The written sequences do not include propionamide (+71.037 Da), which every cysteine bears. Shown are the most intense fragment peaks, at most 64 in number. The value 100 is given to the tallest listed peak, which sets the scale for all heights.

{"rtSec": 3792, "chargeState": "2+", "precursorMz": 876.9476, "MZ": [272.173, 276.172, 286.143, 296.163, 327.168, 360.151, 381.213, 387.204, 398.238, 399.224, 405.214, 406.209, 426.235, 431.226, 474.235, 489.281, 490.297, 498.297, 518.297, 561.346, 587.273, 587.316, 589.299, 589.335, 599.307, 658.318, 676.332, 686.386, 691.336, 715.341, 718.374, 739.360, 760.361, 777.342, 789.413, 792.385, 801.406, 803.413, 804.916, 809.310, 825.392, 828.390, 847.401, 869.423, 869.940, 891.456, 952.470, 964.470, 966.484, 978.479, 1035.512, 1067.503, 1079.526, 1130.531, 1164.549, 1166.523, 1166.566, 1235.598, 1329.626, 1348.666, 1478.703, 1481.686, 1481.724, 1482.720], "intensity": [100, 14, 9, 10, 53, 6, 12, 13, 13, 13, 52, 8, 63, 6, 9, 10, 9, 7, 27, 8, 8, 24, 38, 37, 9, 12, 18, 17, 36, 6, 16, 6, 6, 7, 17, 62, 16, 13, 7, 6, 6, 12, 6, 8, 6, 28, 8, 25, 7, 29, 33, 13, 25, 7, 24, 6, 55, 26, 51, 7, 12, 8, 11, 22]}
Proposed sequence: FKEIAEAYDVLSDPR
Match probability: 99%
Error: +4.4 ppm
Cleavages seen: 13 of 14
Observed mass: 1751.881 Da
Order taken from the database: P14-R15
Interpreted peaks: 272.173: y2, 276.172: b2, 387.204: y3, 405.214: b3, 474.235: y4, 518.297: b4, 587.316: y5, 589.335: b5, 686.386: y6, 718.374: b6, 739.360: y13^2, 789.413: b7, 801.406: y7, 803.413: y14^2, 952.470: b8, 964.470: y8, 1035.512: y9, 1067.503: b9, 1164.549: y10, 1166.566: b10, 1235.598: y11, 1348.666: y12, 1481.724: b13

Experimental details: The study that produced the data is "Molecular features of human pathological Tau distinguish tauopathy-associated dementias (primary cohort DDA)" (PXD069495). This one is from Homo sapiens. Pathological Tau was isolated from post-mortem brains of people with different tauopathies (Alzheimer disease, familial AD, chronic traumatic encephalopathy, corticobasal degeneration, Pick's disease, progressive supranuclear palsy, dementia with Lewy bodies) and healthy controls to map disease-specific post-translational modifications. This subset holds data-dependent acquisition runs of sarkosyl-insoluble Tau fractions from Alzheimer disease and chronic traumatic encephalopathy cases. Recorded for this sample: material: cerebral cortex; clinical group: chronic traumatic encephalopathy; extract: sarkosyl-insoluble fraction. Cleavage enzyme: trypsin. MS instrument: timsTOF Pro.